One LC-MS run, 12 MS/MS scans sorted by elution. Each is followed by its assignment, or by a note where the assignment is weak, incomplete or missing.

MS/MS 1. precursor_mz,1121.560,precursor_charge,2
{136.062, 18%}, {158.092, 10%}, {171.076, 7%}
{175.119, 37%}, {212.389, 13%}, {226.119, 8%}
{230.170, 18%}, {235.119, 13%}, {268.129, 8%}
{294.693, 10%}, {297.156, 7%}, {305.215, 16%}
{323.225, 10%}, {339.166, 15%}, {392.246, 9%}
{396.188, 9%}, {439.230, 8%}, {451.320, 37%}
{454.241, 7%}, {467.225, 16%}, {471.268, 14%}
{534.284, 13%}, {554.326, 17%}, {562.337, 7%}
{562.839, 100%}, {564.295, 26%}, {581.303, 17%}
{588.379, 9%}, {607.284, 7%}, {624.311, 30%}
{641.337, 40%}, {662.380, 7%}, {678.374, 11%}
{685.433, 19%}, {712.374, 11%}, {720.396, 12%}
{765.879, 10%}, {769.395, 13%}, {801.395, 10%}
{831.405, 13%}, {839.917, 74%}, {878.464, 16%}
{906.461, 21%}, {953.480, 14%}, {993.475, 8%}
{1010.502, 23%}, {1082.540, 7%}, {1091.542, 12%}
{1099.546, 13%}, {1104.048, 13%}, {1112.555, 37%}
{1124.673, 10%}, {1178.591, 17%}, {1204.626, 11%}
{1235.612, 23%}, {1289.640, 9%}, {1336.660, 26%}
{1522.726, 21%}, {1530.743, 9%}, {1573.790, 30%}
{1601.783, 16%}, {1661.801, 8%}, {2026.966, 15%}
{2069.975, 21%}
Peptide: (+304.21)-SGDRGETGPAGPSGAP(+15.99)GPAGAR [leaning, 75%] or other [doubtful, 25%]
Observed mass: 2241.105 Da
Fragment assignments:
839.917 y19++
641.337 y7
1112.555 precursor-H2O++
175.119 y1
624.311 y7-NH3
1573.790 a15
1336.660 y16
564.295 b3
1010.502 y12
1235.612 y15
906.461 b6
1522.726 y18
1178.591 y14
467.225 PAGPSG internal
878.464 a6
1601.783 b15
305.215 intact tag
339.166 AP(+15.99)GP internal
953.480 y11
471.268 y5
769.395 y9
831.405 y19-NH3++
720.396 b4
712.374 y8
158.092 y1-NH3
765.879 b14++
801.395 b15++
396.188 P(+15.99)GPAG internal
1530.743 b14
392.246 b1
1289.640 b11
1661.801 y19-NH3
993.475 y12-NH3
268.129 P(+15.99)GP internal
226.119 GPA internal
171.076 P(+15.99)G internal
297.156 PAGA internal
454.241 y5-NH3

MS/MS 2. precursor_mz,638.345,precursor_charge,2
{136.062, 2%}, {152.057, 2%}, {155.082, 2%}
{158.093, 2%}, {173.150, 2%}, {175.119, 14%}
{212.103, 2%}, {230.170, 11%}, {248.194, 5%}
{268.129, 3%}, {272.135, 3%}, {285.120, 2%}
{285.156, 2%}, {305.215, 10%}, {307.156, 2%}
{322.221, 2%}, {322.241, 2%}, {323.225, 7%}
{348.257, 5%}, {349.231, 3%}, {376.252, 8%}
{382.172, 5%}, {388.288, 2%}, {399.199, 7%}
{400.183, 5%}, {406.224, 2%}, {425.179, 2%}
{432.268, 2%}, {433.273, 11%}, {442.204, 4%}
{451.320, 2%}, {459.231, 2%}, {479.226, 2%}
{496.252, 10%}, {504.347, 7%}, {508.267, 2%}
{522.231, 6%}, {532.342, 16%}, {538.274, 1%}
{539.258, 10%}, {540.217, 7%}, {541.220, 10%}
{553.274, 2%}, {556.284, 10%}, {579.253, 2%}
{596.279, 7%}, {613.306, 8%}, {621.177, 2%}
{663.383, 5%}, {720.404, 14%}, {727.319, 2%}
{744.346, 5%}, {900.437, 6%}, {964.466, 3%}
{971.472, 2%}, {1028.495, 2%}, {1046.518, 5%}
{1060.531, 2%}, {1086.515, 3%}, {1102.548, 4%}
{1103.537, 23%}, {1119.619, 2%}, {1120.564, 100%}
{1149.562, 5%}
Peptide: (+304.21)-AGVMGPP(+15.99)GNR [leaning, 75%] or other [doubtful, 25%]
Observed mass: 1274.675 Da
Fragment assignments:
532.342 b3
720.404 b5
175.119 y1
433.273 b2
539.258 y5-NH3
556.284 y5
305.215 intact tag
376.252 b1
613.306 y6
596.279 y6-NH3
504.347 a3
900.437 y9
744.346 y7
348.257 a1
663.383 b4
382.172 PP(+15.99)GN internal
442.204 y4-NH3
268.129 GPP(+15.99) internal
272.135 y2-NH3
158.093 y1-NH3
727.319 y7-NH3
459.231 y4
307.156 y6++
285.120 P(+15.99)GN internal

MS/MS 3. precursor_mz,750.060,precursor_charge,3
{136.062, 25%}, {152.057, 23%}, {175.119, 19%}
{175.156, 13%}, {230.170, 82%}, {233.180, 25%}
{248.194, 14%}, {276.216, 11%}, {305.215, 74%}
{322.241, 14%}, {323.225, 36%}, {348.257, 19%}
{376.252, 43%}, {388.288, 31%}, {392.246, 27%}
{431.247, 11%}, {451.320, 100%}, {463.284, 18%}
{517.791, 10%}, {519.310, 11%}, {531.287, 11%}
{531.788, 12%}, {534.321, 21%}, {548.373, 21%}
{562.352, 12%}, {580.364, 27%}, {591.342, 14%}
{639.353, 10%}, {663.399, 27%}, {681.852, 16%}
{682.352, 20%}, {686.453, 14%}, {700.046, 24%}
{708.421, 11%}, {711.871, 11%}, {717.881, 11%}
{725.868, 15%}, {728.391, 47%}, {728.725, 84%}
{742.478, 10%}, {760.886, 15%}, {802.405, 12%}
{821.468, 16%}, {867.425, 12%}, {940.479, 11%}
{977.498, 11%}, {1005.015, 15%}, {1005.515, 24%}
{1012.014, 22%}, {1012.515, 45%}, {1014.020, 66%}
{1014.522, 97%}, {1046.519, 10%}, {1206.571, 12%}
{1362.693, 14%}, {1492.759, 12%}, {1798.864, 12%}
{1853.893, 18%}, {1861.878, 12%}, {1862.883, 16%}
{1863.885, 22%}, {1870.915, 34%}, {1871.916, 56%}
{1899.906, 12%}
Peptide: (+304.21)-SAAGNRAEATESAM(+15.99)EK(+304.21) selected as M+1 [confident, 99%]
Modified residues: a TMTpro tag on the N-terminus, oxidation on M14 and a TMTpro tag on K16
Calculated monoisotopic mass: 2246.1458 Da
Bonds covered: 10 of 15
Observed mass: 2247.158 Da (M+1 peak)
Fragment assignments:
451.320 y1
728.725 precursor-CH4SO+++ isotope
305.215 intact tag
728.391 precursor-CH4SO+++
663.399 y3-CH4SO
392.246 b1
580.364 y2
534.321 b3
682.352 b11++ isotope
463.284 b2
821.468 y5-CH4SO
681.852 b11++
760.886 b13++
1362.693 b11
591.342 b4
531.788 b8++ isotope
562.352 y2-H2O
531.287 b8++
431.247 b6++

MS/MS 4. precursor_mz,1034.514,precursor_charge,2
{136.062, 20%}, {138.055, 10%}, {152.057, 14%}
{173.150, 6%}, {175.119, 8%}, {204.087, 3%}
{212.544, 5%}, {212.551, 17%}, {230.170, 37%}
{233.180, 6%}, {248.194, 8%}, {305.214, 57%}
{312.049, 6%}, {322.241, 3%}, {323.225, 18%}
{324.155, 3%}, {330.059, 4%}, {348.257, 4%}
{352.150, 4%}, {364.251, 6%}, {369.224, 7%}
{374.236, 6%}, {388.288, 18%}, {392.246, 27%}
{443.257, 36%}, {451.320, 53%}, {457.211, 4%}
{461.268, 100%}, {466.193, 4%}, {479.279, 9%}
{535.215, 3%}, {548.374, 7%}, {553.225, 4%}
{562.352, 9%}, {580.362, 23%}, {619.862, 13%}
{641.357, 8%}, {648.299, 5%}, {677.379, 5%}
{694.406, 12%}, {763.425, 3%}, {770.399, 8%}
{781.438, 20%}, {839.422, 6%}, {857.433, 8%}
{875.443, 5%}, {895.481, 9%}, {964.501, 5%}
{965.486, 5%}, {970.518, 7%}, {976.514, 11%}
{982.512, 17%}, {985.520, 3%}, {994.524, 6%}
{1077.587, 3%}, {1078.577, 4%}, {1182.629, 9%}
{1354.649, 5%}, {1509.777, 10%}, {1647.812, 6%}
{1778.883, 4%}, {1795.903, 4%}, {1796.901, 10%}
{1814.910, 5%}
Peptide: (+304.21)-SSPT(+79.97)Q(+0.98)SLSNSNEK(+304.21) [tentative, 45%] or (+304.21)-SSPT(+79.97)QSLSNSNEK(+304.21) selected as M+1 [doubtful, 35%] or (+304.21)-SS(+79.97)PTQSLSNSNEK(+304.21) selected as M+1 [doubtful, 10%] or other [doubtful, 10%]
Observed mass: 2067.013 Da
Fragment assignments, taking the likeliest candidate:
461.268 b2-H2O
305.214 intact tag
451.320 y1
392.246 b1
580.362 y2
781.438 y4
982.512 y6
694.406 y3
895.481 y5
479.279 b2
562.352 y2-H2O
1182.629 y8
364.251 a1
964.501 y6-H2O
875.443 b6-H3PO4
677.379 y3-NH3
965.486 y6-NH3
1078.577 y7-NH3
763.425 y4-H2O
985.520 precursor-H3PO4++
1077.587 y7-H2O

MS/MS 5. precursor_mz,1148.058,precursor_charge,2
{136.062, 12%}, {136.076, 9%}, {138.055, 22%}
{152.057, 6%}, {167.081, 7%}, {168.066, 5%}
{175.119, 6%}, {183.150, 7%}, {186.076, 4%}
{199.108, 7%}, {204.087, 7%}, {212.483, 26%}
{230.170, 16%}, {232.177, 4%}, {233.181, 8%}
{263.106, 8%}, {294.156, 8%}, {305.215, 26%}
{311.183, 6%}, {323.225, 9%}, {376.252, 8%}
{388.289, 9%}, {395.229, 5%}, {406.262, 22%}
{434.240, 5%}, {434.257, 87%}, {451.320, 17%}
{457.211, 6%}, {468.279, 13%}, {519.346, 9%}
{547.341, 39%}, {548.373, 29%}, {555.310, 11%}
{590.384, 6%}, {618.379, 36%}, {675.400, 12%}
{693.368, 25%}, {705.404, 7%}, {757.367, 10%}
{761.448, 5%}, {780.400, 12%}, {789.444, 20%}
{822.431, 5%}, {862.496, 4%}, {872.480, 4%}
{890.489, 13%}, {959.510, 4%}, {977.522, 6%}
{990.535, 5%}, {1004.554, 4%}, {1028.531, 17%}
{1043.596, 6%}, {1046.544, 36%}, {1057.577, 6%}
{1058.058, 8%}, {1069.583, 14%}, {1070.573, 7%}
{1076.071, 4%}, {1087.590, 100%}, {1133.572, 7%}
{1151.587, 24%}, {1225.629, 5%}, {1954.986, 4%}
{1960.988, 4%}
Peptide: (+304.21)-ELAGNTSS(+79.97)PPLSPGRPSP(+15.99)M [tentative, 50%] or (+304.21)-ELAGNTSS(+79.97)PPLSP(+15.99)GRPSPM [doubtful, 35%] or (+304.21)-ELAGNTSS(+79.97)PPLSPGRPSPM(+15.99) [doubtful, 10%]
Too few site-determining ions to place the modification firmly.
Observed mass: 2294.101 Da
Fragment assignments, taking the likeliest candidate:
434.257 b1
547.341 b2
618.379 b3
1046.544 b8-H3PO4
305.215 intact tag
1151.587 y11
406.262 a1
789.444 b5
890.489 b6
675.400 b4
757.367 y7
519.346 a2
263.106 y2
1133.572 y11-H2O
590.384 a3
311.183 PGR internal
977.522 b7
395.229 PPLS internal
761.448 a5
862.496 a6
872.480 b6-H2O
959.510 b7-H2O

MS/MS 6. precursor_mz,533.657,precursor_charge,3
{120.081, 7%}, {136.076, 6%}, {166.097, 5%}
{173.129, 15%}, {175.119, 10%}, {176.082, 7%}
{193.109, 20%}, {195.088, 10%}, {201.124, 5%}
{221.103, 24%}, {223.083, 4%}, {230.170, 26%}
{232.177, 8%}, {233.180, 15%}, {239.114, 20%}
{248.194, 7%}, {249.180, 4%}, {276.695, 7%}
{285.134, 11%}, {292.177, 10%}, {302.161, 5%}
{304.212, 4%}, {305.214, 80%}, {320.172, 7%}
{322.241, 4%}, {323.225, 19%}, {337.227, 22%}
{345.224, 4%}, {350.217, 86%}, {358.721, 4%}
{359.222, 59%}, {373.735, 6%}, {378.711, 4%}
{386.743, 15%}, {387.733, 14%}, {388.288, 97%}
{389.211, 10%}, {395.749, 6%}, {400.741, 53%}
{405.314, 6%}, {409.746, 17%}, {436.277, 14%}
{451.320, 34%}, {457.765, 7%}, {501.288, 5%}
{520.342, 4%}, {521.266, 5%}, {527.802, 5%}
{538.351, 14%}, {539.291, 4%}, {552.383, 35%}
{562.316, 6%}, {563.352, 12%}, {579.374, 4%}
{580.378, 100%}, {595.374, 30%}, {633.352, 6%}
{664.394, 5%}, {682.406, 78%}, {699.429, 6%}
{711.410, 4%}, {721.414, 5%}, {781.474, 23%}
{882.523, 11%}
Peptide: (+304.21)-KFHTVSGSK(+304.21) [tentative, 60%] or K(+304.21)FHTVSGSK(+304.21) [doubtful, 35%]
Too few site-determining ions to place the modification firmly.
Observed mass: 1597.949 Da
Fragment assignments, taking the likeliest candidate:
580.378 b2
350.217 b3-H2O++
305.214 intact tag
682.406 y4
359.222 b3++
400.741 b4-H2O++
552.383 a2
451.320 y1
595.374 y3
221.103 HT-H2O internal
781.474 y5
239.114 HT internal
409.746 b4++
173.129 TV-CO internal
538.351 y2
563.352 b2-NH3
285.134 FH internal
882.523 y6
120.081 Imm-F
699.429 b3-H2O
405.314 a1
664.394 y4-H2O
501.288 y7-H2O++
201.124 TV internal
520.342 y2-H2O

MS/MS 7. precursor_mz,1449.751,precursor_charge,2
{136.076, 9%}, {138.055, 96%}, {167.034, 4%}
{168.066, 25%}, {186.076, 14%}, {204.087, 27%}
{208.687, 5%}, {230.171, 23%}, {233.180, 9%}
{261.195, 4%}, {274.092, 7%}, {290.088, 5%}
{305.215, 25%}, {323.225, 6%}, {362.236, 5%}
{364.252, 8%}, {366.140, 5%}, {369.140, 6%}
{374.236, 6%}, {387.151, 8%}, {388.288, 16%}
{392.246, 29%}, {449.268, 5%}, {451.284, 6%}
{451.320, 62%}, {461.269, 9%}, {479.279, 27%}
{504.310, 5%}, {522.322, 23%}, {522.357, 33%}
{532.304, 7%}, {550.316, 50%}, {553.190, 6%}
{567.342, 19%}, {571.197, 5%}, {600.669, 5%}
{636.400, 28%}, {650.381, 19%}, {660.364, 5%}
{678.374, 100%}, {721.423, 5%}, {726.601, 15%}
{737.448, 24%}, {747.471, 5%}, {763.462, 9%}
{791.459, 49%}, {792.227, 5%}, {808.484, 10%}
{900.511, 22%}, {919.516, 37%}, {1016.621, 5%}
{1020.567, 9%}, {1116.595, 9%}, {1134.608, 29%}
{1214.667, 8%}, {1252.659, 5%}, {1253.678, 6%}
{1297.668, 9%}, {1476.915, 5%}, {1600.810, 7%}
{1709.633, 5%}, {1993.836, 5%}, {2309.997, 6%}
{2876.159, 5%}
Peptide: (+304.21)-SSAQLQTNYPSSDNSLYTNAK(+304.21) selected as M+1 [confident, 99%]
Modified residues: a TMTpro tag on the N-terminus and a TMTpro tag on K21
Calculated monoisotopic mass: 2896.4700 Da
Bonds covered: 15 of 20
Observed mass: 2897.487 Da (M+1 peak)
Fragment assignments:
678.374 b4
451.320 y1
550.316 b3
791.459 b5
919.516 b6
522.357 y2
1134.608 b8
392.246 b1
636.400 y3
479.279 b2
305.215 intact tag
737.448 y4
522.322 a3
900.511 y5
650.381 a4
763.462 a5
461.269 b2-H2O
1020.567 b7
1116.595 b8-H2O
136.076 Imm-Y
1297.668 b9
364.252 a1
387.151 PSSD internal
1214.667 y8
1600.810 y12
532.304 b3-H2O
451.284 a2
660.364 b4-H2O

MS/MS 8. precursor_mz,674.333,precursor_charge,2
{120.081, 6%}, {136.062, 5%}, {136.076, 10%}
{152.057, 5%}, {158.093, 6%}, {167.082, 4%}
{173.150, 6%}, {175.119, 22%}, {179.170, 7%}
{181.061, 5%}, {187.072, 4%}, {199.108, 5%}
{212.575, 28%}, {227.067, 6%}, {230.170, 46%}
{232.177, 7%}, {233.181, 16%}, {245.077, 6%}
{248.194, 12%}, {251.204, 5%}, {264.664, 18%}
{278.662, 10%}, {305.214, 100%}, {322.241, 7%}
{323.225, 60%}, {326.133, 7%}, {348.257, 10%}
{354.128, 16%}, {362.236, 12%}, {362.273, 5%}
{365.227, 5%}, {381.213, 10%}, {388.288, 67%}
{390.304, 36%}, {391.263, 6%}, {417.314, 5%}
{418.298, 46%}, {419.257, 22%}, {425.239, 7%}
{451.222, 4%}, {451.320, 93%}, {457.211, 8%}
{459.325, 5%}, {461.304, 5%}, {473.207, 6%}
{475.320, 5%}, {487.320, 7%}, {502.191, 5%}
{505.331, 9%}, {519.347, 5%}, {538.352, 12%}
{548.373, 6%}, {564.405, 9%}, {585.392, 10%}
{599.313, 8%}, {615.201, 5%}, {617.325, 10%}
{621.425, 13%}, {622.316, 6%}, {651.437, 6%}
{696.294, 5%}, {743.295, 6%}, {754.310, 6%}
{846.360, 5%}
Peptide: no confident match
Observed mass: 1346.651 Da

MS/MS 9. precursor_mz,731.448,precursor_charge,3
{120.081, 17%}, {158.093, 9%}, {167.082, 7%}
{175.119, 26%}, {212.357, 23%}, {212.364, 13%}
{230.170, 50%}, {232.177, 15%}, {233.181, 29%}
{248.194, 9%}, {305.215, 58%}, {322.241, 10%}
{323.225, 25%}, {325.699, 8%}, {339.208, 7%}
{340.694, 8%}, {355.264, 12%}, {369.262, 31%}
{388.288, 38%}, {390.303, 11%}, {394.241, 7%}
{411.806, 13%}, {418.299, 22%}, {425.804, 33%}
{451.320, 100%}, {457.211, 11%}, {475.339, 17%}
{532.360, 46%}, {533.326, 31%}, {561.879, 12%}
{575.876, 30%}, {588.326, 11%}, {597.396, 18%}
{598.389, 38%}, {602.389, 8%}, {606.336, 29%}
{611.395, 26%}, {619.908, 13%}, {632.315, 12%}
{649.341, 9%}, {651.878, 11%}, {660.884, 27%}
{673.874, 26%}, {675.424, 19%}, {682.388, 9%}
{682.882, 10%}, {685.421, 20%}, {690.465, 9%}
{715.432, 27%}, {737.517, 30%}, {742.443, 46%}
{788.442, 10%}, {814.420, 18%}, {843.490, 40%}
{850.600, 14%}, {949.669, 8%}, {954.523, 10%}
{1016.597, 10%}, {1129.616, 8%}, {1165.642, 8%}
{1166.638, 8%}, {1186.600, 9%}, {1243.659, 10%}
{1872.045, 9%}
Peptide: no reliable match
Observed mass: 2191.322 Da

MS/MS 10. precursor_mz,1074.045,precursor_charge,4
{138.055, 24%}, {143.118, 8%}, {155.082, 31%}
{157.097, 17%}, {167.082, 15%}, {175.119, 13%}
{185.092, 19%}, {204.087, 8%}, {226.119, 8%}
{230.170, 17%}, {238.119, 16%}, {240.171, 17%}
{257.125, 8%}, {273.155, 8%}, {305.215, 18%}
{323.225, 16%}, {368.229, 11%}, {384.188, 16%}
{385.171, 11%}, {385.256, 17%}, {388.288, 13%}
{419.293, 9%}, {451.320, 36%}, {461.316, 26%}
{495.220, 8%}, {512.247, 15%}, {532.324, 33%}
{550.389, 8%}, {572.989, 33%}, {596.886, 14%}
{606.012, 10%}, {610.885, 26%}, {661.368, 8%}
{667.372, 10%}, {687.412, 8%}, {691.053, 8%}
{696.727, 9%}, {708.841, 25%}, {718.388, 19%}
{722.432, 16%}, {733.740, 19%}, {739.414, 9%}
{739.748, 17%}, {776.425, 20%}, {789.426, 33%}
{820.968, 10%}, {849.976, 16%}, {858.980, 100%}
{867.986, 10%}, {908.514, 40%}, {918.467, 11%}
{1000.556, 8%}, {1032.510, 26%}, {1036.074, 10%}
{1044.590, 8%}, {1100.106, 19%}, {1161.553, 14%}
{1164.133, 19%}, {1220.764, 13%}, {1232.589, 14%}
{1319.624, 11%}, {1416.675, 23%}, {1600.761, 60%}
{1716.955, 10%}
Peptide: (+304.21)-RPETK(+304.21)PGS(+79.97)TGDVPSAQQPGIPSPSAENEAGEFPLR selected as M+1 [fairly confident, 90%] or (+304.21)-RPETK(+304.21)PGST(+79.97)GDVPSAQQPGIPSPSAENEAGEFPLR selected as M+1 [doubtful, 5%]
Too few site-determining ions to place the modification firmly.
Modified residues: a TMTpro tag on the N-terminus, a TMTpro tag on K5 and phosphorylation on S8
Calculated monoisotopic mass: 4291.1407 Da
Bonds covered: 16 of 34
Observed mass: 4292.151 Da (M+1 peak)
Fragment assignments, taking the likeliest candidate:
858.980 b11-H3PO4++
1600.761 y15
908.514 b12-H3PO4++
789.426 y7
532.324 y4
155.082 PG internal
461.316 b1
610.885 b5++
1032.510 y9
708.841 y13++
1416.675 y13
1164.133 b17-H3PO4++
1100.106 b16-H3PO4++
718.388 y6
185.092 PS internal
305.215 intact tag
385.256 y3
157.097 PS-CO internal
384.188 PSAQ internal
722.432 b8-H3PO4++
512.247 PSAQQ internal
167.082 PS-H2O internal
1161.553 y10
1232.589 y11
1220.764 b5
175.119 y1
1319.624 y12
368.229 y3-NH3
918.467 y8
385.171 PSAE internal
1036.074 b15-H3PO4++
1716.955 b11-H3PO4
226.119 QP internal
1000.556 b14-H3PO4++
687.412 b3
661.368 y5
257.125 QQ internal

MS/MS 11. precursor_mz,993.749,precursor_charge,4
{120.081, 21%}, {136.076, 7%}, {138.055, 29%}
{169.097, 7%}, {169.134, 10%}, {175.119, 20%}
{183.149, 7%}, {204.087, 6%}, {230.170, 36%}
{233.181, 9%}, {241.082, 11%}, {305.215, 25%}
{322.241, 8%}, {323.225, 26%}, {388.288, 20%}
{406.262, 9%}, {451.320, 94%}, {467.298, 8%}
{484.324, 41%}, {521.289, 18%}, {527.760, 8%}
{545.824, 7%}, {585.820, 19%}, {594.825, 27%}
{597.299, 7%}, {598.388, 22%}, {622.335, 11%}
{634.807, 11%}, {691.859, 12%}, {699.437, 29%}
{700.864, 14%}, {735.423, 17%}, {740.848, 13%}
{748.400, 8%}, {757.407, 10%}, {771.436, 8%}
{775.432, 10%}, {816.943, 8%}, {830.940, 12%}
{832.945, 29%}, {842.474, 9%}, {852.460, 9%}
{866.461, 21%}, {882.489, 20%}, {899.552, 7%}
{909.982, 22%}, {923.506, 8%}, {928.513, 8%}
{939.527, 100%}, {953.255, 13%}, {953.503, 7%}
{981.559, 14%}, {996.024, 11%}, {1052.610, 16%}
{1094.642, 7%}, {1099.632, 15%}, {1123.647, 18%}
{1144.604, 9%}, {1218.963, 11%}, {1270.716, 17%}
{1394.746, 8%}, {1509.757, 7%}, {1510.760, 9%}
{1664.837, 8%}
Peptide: (+304.21)-TDTLFVLPSRDDAT(+79.97)PVRDEPM(+15.99)DAESITFK(+304.21) selected as M+1 [leaning, 70%] or (+304.21)-TDTLFVLPSRDDAT(+79.97)P(+15.99)VRDEPMDAESITFK(+304.21) selected as M+1 [doubtful, 15%] or (+304.21)-TDTLFVLPSRDDAT(+79.97)PVRDEP(+15.99)MDAESITFK(+304.21) selected as M+1 [doubtful, 15%]
Too few site-determining ions to place the modification firmly.
Observed mass: 3970.967 Da (M+1 peak)
Fragment assignments, taking the likeliest candidate:
451.320 y1
832.945 b12++
699.437 y3
305.215 intact tag
909.982 b14-H3PO4++
598.388 y2
120.081 Imm-F
882.489 b5
521.289 b2
735.423 b4
1099.632 y7
981.559 b6
622.335 b3
775.432 b11++
406.262 b1
1394.746 y10-CH4SO
1094.642 b7
899.552 y5
597.299 PVRDE internal

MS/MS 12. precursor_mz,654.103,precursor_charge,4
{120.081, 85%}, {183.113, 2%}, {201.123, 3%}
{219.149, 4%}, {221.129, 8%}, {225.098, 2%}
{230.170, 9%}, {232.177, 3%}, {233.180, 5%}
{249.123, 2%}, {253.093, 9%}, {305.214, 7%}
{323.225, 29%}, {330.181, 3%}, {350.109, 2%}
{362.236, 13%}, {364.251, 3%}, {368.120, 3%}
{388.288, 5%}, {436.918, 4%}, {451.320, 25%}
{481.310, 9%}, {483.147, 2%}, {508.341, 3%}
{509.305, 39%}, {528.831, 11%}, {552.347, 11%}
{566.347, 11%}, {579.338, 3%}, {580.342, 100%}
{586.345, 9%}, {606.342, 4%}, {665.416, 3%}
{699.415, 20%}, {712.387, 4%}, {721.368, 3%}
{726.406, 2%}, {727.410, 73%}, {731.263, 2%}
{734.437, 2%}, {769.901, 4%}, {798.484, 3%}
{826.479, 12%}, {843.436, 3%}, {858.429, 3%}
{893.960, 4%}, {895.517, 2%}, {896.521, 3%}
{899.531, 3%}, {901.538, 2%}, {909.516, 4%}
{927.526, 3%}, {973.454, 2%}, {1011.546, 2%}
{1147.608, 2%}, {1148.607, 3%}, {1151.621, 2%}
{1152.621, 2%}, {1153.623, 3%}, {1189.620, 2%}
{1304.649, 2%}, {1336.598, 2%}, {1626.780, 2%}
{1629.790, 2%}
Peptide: no peptide assigned
Observed mass: 2612.383 Da

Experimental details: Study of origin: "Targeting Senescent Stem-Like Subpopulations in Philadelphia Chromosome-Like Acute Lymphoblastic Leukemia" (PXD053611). The biological material was derived from Mus musculus. Sample details: run type: fraction series; material: leukemia cells from xenograft; health: CRLF2-rearranged Ph-like B-cell acute lymphoblastic leukemia; treatment: ruxolitinib in vivo; extract: TiO2 phosphopeptide enrichment; mixed channels: ruxolitinib 0, 3, 7, 28, 56 days in two xenograft models; fraction: 20. The digest was prepared with trypsin. Mass spectrometer: Q Exactive HF. Fragmentation method: HCD.